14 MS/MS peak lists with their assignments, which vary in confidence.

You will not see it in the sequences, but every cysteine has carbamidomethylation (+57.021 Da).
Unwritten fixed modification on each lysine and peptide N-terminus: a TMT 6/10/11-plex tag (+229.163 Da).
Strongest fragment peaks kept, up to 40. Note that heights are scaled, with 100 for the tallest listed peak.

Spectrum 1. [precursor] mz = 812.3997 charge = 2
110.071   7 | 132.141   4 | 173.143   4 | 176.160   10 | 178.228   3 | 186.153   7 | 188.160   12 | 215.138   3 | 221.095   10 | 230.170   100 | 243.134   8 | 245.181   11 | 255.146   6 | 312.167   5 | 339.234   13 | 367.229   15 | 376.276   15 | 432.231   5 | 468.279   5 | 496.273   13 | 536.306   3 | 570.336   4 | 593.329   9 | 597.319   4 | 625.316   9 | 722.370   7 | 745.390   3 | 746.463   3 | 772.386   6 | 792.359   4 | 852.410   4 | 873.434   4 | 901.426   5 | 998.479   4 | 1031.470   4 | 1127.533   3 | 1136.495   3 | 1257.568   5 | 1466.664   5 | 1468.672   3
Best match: not identified

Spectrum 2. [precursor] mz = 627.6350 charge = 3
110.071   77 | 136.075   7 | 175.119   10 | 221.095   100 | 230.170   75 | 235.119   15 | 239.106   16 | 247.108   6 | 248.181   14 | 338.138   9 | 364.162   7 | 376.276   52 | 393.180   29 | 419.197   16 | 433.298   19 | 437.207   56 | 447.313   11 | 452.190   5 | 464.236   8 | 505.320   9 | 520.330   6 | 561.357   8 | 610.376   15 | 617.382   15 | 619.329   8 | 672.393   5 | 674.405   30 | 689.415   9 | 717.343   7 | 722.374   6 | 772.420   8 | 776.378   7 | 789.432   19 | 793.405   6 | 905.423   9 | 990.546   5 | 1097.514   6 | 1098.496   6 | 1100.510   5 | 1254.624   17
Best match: unknown

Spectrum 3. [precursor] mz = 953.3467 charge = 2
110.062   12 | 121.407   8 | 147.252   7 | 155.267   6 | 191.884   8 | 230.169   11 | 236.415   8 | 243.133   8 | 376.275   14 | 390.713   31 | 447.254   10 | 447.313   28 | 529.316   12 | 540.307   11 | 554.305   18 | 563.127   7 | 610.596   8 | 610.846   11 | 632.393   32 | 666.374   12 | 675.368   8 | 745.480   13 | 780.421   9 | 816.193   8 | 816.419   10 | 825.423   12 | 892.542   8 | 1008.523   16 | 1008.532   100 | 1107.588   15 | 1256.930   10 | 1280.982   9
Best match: unassigned

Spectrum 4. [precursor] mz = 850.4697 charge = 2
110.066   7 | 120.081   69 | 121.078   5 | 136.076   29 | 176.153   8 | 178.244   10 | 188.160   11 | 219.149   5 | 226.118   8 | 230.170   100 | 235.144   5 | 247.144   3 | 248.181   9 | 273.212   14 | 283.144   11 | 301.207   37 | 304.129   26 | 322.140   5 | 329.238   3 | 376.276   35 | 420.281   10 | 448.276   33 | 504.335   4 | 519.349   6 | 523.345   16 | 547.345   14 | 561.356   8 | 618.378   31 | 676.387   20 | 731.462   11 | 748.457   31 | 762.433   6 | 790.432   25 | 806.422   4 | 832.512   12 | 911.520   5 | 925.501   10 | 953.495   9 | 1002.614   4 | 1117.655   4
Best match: no peptide assigned

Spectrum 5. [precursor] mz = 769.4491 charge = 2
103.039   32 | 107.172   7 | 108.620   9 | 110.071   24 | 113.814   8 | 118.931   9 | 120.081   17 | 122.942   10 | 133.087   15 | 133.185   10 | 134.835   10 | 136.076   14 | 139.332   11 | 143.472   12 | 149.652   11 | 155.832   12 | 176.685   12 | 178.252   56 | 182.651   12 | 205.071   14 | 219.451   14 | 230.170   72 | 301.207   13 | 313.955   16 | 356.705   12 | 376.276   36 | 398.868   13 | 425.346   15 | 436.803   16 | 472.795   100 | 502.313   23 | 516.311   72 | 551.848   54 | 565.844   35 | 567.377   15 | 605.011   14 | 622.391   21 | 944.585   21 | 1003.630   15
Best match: no reliable match

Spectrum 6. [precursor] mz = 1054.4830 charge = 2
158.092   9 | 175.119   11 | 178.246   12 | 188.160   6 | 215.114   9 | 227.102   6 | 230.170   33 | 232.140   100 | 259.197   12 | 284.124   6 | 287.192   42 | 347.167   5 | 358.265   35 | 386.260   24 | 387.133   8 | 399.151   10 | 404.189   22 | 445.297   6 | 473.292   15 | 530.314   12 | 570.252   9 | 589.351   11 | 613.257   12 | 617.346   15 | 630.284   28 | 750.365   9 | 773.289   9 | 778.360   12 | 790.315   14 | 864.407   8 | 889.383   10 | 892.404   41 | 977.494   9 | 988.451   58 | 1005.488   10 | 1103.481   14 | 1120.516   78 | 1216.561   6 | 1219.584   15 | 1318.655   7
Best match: no reliable match

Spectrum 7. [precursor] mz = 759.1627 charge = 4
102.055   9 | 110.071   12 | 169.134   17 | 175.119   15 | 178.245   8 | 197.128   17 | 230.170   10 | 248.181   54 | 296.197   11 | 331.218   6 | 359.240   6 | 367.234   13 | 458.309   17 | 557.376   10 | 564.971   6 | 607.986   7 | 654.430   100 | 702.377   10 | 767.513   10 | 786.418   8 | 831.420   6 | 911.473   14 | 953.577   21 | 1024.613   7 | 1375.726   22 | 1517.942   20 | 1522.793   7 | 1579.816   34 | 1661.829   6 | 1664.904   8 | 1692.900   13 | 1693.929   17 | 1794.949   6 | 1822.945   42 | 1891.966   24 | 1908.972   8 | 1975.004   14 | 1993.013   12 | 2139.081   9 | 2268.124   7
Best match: none found

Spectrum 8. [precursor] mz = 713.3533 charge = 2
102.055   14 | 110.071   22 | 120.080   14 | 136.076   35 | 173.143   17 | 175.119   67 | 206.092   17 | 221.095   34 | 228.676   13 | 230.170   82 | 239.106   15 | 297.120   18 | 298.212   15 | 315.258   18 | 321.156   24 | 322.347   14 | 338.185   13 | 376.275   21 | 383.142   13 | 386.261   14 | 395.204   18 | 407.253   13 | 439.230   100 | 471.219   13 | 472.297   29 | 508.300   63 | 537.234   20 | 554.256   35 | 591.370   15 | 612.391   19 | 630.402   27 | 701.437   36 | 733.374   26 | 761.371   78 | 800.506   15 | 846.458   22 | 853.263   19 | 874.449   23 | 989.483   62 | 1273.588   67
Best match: not identified

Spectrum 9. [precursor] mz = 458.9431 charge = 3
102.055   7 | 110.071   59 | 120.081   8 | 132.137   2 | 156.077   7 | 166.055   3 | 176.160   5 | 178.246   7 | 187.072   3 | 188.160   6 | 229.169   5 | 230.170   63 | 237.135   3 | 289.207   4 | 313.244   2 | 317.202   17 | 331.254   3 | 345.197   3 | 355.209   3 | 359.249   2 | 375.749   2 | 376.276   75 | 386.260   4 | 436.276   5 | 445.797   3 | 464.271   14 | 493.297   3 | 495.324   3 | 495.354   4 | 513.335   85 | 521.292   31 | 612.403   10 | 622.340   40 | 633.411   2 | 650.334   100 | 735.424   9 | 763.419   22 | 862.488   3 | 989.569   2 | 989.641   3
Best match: SFGELVHK
Confidence: probable
Bond coverage: 7 of 7
Peak annotations: 102.055 is immonium E, 110.071 is immonium H, 120.081 is immonium F, 187.072 is int(GE), 230.170 is cleaved tag, 237.135 is int(VH), 289.207 is a1+, 317.202 is b1+, 359.249 is y1-NH3+, 376.276 is y1+, 436.276 is a2+, 464.271 is b2+, 493.297 is a3+, 495.324 is y2-H2O+, 513.335 is y2+, 521.292 is b3+, 612.403 is y3+, 622.340 is a4+, 650.334 is b4+, 735.424 is a5+, 763.419 is b5+, 862.488 is b6+

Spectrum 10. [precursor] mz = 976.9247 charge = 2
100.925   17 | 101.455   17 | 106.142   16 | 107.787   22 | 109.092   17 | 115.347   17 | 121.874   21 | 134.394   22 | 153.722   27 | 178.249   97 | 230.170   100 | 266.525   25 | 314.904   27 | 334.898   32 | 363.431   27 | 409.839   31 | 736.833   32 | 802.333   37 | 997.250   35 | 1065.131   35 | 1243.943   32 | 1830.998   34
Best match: not identified

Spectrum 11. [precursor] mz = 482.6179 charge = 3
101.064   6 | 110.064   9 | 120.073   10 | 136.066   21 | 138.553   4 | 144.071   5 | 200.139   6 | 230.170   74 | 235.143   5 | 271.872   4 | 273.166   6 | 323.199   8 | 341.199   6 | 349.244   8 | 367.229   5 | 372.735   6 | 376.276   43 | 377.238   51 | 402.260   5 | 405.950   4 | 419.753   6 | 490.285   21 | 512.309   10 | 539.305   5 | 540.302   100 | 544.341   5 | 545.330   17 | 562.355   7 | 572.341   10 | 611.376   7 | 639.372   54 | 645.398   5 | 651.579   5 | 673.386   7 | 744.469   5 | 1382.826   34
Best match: no peptide assigned

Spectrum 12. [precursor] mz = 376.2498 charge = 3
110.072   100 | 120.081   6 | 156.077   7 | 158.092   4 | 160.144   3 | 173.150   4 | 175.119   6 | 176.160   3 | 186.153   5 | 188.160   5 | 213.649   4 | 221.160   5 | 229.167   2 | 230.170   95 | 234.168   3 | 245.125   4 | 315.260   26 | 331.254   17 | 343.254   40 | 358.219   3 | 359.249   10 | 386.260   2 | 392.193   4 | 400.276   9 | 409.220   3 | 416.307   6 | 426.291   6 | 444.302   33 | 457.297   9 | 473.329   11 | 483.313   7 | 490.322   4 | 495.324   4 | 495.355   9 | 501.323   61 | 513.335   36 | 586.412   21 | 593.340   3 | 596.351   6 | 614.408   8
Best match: no peptide assigned

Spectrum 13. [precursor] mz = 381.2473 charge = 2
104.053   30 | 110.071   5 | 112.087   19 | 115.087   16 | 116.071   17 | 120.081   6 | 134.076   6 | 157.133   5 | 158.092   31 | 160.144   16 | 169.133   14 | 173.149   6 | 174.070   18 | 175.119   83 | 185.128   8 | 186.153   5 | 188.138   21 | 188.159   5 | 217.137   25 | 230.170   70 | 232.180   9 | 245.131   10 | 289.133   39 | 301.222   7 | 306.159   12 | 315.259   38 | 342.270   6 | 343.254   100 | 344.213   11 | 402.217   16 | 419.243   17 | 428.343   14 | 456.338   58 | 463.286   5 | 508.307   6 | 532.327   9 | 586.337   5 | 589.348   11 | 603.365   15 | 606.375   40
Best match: no peptide assigned

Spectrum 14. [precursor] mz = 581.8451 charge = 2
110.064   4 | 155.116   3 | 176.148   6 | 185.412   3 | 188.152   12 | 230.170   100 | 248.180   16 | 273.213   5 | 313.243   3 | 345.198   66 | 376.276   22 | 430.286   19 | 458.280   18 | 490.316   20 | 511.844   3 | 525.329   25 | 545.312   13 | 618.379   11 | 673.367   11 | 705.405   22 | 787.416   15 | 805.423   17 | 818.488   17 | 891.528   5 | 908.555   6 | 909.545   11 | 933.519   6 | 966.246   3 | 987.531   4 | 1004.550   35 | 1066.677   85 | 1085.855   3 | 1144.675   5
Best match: unknown

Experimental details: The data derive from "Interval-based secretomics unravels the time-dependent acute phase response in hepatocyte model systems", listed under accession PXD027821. The sample was obtained from Homo sapiens. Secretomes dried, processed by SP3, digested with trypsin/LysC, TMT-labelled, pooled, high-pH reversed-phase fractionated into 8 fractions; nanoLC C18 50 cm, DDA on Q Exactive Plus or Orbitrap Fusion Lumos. The protease here was trypsin.